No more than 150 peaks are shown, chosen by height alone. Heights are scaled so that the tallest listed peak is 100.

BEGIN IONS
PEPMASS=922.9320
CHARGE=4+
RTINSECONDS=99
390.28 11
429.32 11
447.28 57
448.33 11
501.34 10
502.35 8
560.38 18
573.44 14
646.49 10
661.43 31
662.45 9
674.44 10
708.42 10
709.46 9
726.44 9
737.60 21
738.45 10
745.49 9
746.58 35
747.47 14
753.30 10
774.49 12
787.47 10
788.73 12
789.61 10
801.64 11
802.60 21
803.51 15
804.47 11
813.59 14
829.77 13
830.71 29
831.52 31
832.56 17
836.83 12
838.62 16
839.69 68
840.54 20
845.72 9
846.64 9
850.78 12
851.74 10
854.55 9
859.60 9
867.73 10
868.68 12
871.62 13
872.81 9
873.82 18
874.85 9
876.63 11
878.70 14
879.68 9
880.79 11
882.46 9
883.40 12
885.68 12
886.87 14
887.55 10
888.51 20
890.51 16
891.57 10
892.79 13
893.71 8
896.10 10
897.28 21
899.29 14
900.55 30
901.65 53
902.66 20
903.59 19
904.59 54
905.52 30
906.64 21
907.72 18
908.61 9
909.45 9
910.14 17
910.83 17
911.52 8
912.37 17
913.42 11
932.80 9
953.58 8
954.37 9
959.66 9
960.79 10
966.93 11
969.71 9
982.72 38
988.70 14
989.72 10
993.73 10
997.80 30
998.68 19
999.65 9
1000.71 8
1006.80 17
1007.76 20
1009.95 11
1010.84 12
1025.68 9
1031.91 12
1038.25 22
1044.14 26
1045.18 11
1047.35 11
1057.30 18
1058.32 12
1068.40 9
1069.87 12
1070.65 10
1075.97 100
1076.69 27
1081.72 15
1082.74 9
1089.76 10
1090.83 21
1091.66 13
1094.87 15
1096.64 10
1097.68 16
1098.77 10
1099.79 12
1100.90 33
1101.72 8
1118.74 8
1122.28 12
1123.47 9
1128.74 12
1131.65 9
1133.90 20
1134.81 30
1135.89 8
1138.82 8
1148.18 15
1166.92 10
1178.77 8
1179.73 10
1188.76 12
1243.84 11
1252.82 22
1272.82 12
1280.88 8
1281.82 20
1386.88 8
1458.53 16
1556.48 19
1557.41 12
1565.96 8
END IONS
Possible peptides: {"GNTPEQVPEHMASLWGDYTFNEGPLSGLTLGTGGR": "99%"}
Mods: none
Theoretical neutral mass: 3687.7264 Da
Precursor mass error: -7.4 ppm
Explained intensity: 15%
Backbone bonds with an ion: 10 of 34
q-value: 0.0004
Measured neutral mass: 3687.699 Da
Peak labels:
| m/z | ion |
|---|---|
| 390.28 | y4 |
| 447.28 | y5 |
| 448.33 | y5 iso1 |
| 560.38 | y6 |
| 661.43 | y7 |
| 662.45 | y7 iso1 |
| 726.44 | b7 |
| 746.58 | b14²⁺ |
| 774.49 | y8 |
| 831.52 | y9 |
| 832.56 | y9 iso1 |
| 900.55 | y10-H2O |
| 911.52 | y18-H2O²⁺ |
| 1006.80 | y20²⁺ or b18²⁺ |
| 1099.79 | y21²⁺ |
| 1128.74 | y12 |
| 1252.82 | b22²⁺ |

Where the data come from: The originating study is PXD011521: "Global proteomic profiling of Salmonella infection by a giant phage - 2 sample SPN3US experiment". The digest was prepared with trypsin. MS instrument: LTQ Orbitrap Velos. MS2 resolution: low (0.5 m/z tolerance).